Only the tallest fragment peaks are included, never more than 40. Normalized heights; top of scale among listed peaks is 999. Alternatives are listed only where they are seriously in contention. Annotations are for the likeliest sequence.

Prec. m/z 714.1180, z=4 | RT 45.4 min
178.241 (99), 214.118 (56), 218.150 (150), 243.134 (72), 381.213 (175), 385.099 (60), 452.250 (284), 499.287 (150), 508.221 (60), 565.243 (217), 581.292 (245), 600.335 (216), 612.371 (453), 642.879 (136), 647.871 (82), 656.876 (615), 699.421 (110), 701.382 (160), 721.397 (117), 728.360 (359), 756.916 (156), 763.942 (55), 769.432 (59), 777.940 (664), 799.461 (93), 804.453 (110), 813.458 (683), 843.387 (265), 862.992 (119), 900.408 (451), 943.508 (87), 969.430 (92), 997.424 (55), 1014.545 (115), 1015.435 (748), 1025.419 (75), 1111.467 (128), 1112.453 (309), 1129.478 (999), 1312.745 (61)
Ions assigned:
218.15 y2
381.21 y3
452.25 y4
581.29 y5
728.36 y6
843.39 y7
900.41 y8
1015.44 y9
508.22 y9++
1129.48 y10
565.24 y10++
499.29 b4
612.37 b5
600.34 b10++
1312.75 b11
656.88 b11++
777.94 b13++
813.46 b14++
862.99 b15++
997.42 y9-H2O
1111.47 y10-H2O
1112.45 y10-NH3
647.87 b11-H2O++
769.43 b13-NH3++
804.45 b14-H2O++
214.12 internal VN
243.13 internal EI
Possible identities: {"KQEIIKTTEQLIEAVNN[Deamidated]GDFEAYAK": "98%"}
Elemental formula: C126H201N31O44; Mass error: -0.5 ppm; Cleavages seen: 15 of 24; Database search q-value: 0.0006; Source protein: Calcium/calmodulin-dependent protein kinase type II subunit beta (CAMK2B, Q13554); Residues: 535-559; Organism: Homo sapiens; Stretches of unproven order: K1-I4, K6-Q10, I12-E13, A24-K25

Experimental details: Biological source: Homo sapiens. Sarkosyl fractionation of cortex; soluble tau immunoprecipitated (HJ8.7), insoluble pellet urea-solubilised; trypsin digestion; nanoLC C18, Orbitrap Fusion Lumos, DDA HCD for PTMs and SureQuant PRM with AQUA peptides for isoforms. Sample conditions: material: post mortem brain cortex. Digestion was done with trypsin. Acquisition details: instrument Orbitrap Fusion Lumos, fragmentation HCD.